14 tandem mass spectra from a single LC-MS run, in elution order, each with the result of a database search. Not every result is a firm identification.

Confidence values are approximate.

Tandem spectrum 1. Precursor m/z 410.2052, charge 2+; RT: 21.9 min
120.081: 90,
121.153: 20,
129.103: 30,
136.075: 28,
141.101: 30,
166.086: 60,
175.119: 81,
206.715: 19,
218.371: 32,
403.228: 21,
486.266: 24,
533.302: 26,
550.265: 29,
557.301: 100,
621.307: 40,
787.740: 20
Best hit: TPAM(ox)IDR
Confidence: 99%
Share of listed intensity explained: 45%
Marked peaks: 175.119 -> y1; 403.228 -> y3; 486.266 -> y4-64; 550.265 -> y4; 557.301 -> y5-64; 621.307 -> y5

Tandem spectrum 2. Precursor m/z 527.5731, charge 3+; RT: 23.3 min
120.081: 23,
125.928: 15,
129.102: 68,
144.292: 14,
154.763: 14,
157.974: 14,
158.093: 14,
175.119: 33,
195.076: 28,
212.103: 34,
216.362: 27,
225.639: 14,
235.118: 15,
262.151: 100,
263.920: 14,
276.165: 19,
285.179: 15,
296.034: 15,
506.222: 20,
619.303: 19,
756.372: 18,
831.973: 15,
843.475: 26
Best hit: NPNVGNNDHLEDSR
Confidence: 90%
Share of listed intensity explained: 43%
Marked peaks: 158.093 -> y1-17; 175.119 -> y1; 195.076 -> b2-17; 212.103 -> b2; 262.151 -> y2; 506.222 -> y4; 619.303 -> y5

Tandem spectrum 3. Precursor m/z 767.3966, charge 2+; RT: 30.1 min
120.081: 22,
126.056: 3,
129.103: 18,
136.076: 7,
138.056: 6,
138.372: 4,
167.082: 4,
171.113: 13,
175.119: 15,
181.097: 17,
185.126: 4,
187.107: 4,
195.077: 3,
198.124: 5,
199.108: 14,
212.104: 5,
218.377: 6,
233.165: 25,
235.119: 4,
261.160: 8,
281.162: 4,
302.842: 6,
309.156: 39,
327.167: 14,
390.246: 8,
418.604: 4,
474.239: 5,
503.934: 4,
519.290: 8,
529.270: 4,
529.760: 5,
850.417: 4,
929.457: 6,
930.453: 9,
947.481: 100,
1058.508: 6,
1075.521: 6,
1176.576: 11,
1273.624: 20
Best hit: IFPTQPTTEESKR
Confidence: 99%
Share of listed intensity explained: 80%
Marked peaks: 120.081 -> imm. F; 171.113 -> int(PT-28); 175.119 -> y1; 181.097 -> int(PT-18); 199.108 -> int(PT); 233.165 -> a2; 261.160 -> b2; 309.156 -> int(PTQ-18); 327.167 -> int(PTQ); 390.246 -> y3; 474.239 -> y8^2+; 519.290 -> y4; 529.270 -> y9-18^2+; 529.760 -> y9-17^2+; 850.417 -> y7; 929.457 -> y8-18; 930.453 -> y8-17; 947.481 -> y8; 1058.508 -> y9-17; 1075.521 -> y9; 1176.576 -> y10; 1273.624 -> y11

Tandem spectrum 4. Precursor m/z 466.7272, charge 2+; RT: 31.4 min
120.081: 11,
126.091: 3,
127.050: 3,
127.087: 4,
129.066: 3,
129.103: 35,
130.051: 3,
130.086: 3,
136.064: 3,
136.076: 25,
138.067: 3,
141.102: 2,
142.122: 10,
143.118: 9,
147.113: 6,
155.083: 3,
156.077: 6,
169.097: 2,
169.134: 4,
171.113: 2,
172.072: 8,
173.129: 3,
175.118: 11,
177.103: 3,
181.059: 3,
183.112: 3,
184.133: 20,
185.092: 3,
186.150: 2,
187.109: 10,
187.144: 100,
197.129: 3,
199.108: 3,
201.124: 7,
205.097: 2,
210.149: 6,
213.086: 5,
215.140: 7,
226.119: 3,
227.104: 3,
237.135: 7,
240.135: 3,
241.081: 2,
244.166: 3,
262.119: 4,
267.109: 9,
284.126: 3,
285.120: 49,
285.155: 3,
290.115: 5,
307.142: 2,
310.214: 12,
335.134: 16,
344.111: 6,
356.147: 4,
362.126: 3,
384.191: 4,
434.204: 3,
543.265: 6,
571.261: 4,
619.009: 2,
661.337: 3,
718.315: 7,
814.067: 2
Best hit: unknown

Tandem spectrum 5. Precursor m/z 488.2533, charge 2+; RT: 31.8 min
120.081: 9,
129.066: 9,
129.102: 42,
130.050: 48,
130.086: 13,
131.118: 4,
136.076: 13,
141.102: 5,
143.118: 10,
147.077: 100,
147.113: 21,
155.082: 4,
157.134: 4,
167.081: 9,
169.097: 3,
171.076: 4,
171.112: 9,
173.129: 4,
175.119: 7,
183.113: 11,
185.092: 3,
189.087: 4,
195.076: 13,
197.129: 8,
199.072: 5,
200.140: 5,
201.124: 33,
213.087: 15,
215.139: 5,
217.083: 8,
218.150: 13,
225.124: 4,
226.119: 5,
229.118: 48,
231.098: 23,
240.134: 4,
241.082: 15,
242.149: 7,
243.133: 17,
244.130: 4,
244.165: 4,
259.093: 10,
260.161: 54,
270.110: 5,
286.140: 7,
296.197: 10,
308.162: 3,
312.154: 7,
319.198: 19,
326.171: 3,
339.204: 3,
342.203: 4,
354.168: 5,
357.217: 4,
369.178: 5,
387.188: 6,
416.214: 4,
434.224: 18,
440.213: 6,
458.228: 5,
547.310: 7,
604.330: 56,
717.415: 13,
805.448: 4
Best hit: EEIGLDTAK
Confidence: 99%
Share of listed intensity explained: 37%
Marked peaks: 129.102 -> y1-18; 130.086 -> y1-17; 147.113 -> y1; 200.140 -> y2-18; 201.124 -> y2-17; 218.150 -> y2; 231.098 -> a2; 241.082 -> b2-18; 259.093 -> b2; 286.140 -> int(GLD); 319.198 -> y3; 354.168 -> b3-18; 387.188 -> int(GLDT); 416.214 -> y4-18; 434.224 -> y4; 547.310 -> y5; 604.330 -> y6; 717.415 -> y7

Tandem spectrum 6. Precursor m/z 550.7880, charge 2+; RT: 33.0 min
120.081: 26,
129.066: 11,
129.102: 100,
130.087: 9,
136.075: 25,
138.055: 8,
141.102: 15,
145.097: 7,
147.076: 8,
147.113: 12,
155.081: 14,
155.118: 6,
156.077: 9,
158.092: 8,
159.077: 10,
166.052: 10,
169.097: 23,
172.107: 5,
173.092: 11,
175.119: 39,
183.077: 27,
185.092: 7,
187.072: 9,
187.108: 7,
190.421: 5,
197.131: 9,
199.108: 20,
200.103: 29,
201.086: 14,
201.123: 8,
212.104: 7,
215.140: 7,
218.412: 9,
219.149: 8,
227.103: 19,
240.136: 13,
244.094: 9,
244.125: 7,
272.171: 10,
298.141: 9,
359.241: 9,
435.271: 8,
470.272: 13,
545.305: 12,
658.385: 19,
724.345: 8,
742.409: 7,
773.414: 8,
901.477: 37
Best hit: AQAGDIGEIAR
Confidence: 99%
Share of listed intensity explained: 31%
Marked peaks: 158.092 -> y1-17; 172.107 -> a2; 175.119 -> y1; 183.077 -> b2-17; 200.103 -> b2; 244.094 -> int(AGD); 359.241 -> y3; 470.272 -> y4-18; 545.305 -> y5; 658.385 -> y6; 773.414 -> y7; 901.477 -> y9

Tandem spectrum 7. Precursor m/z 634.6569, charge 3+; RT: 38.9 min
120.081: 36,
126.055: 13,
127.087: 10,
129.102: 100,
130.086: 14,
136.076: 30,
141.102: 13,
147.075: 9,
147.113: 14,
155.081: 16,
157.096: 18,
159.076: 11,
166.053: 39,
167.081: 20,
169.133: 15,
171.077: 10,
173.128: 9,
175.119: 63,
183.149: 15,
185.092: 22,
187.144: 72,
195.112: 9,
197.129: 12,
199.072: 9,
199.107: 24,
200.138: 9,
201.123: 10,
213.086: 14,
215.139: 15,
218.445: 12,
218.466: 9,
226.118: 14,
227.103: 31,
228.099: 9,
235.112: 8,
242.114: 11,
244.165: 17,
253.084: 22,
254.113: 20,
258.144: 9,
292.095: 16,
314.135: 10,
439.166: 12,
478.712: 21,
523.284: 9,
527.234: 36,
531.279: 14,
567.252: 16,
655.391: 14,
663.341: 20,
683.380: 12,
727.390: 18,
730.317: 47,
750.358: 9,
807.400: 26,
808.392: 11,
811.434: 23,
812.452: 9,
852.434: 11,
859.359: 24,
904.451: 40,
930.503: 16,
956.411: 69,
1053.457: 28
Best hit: SVKESPVPSSPGSPYVER
Confidence: 85%
Other possibilities: something else (prob. 15%)
Share of listed intensity explained: 17%
Marked peaks: 136.076 -> imm. Y; 175.119 -> y1; 531.279 -> b5; 663.341 -> y5; 727.390 -> b7; 750.358 -> b15^2+; 807.400 -> y7; 904.451 -> y8

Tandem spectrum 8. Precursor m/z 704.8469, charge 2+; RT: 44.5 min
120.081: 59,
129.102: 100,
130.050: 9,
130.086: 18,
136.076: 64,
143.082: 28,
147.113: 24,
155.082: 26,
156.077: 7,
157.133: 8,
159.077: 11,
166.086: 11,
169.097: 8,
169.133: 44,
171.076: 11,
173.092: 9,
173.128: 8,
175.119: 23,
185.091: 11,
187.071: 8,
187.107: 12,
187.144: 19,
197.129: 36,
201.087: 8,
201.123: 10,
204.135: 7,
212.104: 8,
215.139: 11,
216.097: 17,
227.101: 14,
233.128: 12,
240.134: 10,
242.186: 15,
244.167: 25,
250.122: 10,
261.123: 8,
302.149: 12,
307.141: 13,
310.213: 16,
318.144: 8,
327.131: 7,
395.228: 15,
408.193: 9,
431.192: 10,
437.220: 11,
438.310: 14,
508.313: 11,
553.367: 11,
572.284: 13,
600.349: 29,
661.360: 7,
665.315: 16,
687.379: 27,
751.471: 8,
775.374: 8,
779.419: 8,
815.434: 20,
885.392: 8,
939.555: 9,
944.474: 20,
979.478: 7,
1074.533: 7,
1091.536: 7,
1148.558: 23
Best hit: YPGFEQSPSGLAR
Confidence: 99%
Share of listed intensity explained: 31%
Marked peaks: 120.081 -> imm. F; 136.076 -> imm. Y; 175.119 -> y1; 233.128 -> a2; 261.123 -> b2; 302.149 -> int(PGF); 318.144 -> b3; 431.192 -> int(PGFE); 600.349 -> y6; 687.379 -> y7; 815.434 -> y8; 944.474 -> y9; 1074.533 -> y10-17; 1091.536 -> y10; 1148.558 -> y11

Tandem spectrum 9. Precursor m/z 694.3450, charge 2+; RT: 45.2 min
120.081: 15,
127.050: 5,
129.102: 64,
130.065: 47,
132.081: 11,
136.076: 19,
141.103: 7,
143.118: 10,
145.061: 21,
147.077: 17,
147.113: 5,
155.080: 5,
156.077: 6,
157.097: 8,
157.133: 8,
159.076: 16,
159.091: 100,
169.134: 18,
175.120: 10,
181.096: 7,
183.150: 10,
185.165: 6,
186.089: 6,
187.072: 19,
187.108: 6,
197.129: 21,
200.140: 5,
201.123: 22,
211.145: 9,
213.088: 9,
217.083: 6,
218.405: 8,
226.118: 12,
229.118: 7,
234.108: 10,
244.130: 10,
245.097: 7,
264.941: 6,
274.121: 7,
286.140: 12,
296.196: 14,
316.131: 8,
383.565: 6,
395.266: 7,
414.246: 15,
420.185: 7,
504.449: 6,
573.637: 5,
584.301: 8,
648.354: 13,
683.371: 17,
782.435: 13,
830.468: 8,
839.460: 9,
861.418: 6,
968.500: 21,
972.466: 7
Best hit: GSDKPVVVGEWSGA
Confidence: 99%
Share of listed intensity explained: 34%
Marked peaks: 127.050 -> b2-18; 145.061 -> b2; 147.077 -> y2; 159.091 -> imm. W; 234.108 -> y3; 286.140 -> int(VGE); 296.196 -> int(PVV); 395.266 -> int(PVVV); 420.185 -> y4; 584.301 -> b6; 683.371 -> b7; 782.435 -> b8; 839.460 -> b9; 968.500 -> b10

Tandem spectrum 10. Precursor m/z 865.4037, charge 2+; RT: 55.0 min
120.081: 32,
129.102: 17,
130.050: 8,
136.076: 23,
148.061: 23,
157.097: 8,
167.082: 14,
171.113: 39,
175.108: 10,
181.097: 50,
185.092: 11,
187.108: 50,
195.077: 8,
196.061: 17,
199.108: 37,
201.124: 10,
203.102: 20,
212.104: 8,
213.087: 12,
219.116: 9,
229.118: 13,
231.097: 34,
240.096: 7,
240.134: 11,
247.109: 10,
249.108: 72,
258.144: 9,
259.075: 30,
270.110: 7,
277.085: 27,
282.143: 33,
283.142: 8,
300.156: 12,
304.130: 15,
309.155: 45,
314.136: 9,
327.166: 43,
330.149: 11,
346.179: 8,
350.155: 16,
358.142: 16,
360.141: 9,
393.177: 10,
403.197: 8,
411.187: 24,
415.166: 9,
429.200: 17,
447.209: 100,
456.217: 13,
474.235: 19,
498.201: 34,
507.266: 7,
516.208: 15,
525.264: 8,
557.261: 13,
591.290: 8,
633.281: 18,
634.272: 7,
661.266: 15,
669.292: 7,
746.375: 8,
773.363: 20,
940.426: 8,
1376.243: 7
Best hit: EM(ox)VGTYIFPTQPTTE
Confidence: 90%
Share of listed intensity explained: 55%
Marked peaks: 120.081 -> imm. F; 130.050 -> y1-18; 136.076 -> imm. Y; 148.061 -> y1; 213.087 -> b2-64; 231.097 -> y2-18; 240.134 -> int(VGT-18); 249.108 -> y2; 258.144 -> int(VGT); 259.075 -> b2-18; 277.085 -> b2; 282.143 -> int(PTT-18); 300.156 -> int(PTT); 304.130 -> int(M(ox)VG); 309.155 -> int(PTQ-18); 327.166 -> int(PTQ); 346.179 -> int(FPT); 350.155 -> y3; 358.142 -> b3-18; 415.166 -> b4-18; 429.200 -> y4-18; 447.209 -> y4; 474.235 -> int(FPTQ); 516.208 -> b5-18; 525.264 -> int(PTQPT); 557.261 -> y5-18; 746.375 -> b7-64; 773.363 -> y7

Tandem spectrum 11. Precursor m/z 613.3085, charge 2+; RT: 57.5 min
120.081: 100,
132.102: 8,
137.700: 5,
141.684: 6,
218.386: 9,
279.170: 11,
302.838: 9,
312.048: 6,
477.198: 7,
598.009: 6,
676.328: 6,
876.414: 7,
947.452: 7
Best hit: KAFEEAEAAFL
Confidence: 80%
Other possibilities: something else (prob. 20%)
Marked peaks: 120.081 -> imm. F; 132.102 -> y1; 279.170 -> y2; 477.198 -> int(AFEE); 676.328 -> b6; 876.414 -> b8; 947.452 -> b9

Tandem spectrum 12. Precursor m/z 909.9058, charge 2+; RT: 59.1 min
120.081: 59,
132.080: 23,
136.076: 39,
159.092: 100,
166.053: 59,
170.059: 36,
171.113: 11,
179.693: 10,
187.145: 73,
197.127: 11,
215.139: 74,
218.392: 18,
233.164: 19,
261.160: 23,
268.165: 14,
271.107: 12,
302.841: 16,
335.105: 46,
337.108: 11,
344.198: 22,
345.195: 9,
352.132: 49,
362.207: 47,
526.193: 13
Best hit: TIFLTAGDAGNGADYWM(ox)
Confidence: 60%
Other possibilities: something else (prob. 40%)
Marked peaks: 120.081 -> imm. F; 136.076 -> imm. Y; 159.092 -> imm. W; 166.053 -> y1; 187.145 -> a2; 197.127 -> b2-18; 215.139 -> b2; 233.164 -> int(IF-28); 261.160 -> int(IF); 344.198 -> b3-18; 352.132 -> y2; 362.207 -> b3

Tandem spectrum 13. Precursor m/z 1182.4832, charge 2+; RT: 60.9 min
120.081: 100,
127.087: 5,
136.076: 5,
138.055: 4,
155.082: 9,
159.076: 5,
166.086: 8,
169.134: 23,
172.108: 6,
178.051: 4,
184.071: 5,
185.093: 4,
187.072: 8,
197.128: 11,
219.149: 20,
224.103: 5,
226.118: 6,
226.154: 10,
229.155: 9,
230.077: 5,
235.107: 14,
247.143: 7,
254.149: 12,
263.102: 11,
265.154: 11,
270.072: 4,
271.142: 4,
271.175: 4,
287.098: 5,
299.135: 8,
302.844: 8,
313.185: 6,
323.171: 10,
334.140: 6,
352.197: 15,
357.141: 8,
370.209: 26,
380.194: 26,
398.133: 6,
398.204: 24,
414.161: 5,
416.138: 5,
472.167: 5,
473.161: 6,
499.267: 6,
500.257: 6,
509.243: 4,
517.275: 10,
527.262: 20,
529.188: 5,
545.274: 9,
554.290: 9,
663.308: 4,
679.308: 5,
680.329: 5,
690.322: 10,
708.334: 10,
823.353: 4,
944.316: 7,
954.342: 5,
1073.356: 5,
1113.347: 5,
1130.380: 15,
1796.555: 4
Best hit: GSGPVFYDGPSGDDEGNDADFVF
Confidence: 90%
Share of listed intensity explained: 52%
Marked peaks: 120.081 -> imm. F; 136.076 -> imm. Y; 166.086 -> y1; 184.071 -> b3-18; 247.143 -> y2-18; 254.149 -> int(GPV); 265.154 -> y2; 271.142 -> a4; 287.098 -> int(GND); 299.135 -> b4; 334.140 -> int(ADF); 357.141 -> int(DGPS); 370.209 -> a5; 380.194 -> b5-18; 398.204 -> b5; 472.167 -> int(PSGDD); 509.243 -> y4-18; 517.275 -> a6; 527.262 -> b6-18; 545.274 -> b6; 679.308 -> int(PVFYDG); 690.322 -> b7-18; 708.334 -> b7; 823.353 -> b8

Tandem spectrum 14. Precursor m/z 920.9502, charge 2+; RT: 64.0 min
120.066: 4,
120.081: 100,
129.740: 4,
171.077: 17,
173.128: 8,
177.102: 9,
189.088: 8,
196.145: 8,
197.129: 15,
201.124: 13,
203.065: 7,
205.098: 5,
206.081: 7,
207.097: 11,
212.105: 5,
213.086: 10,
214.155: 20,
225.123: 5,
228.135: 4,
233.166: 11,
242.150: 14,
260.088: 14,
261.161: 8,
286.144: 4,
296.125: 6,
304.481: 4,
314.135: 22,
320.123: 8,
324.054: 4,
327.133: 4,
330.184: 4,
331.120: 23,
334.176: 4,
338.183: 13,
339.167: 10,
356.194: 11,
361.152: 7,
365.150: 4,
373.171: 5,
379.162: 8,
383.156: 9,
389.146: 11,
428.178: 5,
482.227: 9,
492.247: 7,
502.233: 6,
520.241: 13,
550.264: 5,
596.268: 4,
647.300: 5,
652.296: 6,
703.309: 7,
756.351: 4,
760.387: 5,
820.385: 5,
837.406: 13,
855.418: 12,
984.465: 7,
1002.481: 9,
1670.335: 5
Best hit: QINPDTSVFLSDGFLST
Confidence: 90%
Share of listed intensity explained: 68%
Marked peaks: 120.066 -> y1; 120.081 -> imm. F; 173.128 -> int(LS-28); 177.102 -> int(GF-28); 189.088 -> y2-18; 201.124 -> int(LS); 203.065 -> int(SD); 205.098 -> int(GF); 207.097 -> y2; 212.105 -> int(NP); 213.086 -> int(PD); 214.155 -> a2; 225.123 -> b2-17; 228.135 -> int(IN); 233.166 -> int(FL-28); 242.150 -> b2; 260.088 -> int(SDG); 261.161 -> int(FL); 296.125 -> int(PDT-18); 314.135 -> int(PDT); 320.123 -> int(DGF); 334.176 -> int(SVF); 338.183 -> b3-18; 339.167 -> b3-17; 356.194 -> b3; 373.171 -> int(LSDG); 428.178 -> int(NPDT); 550.264 -> b5-18; 647.300 -> int(PDTSVF); 652.296 -> b6-17; 756.351 -> b7; 837.406 -> b8-18; 855.418 -> b8; 984.465 -> b9-18; 1002.481 -> b9

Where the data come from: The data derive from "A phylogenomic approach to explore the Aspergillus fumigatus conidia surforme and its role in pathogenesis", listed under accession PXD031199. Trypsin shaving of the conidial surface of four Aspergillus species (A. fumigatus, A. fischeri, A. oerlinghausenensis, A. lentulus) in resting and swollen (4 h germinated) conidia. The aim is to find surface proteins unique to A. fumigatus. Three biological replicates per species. The sample: material: conidial surface peptides (trypsin shaving); medium: potato dextrose agar. Peptides were produced with trypsin as the protease. Analysis was carried out on Q Exactive HF.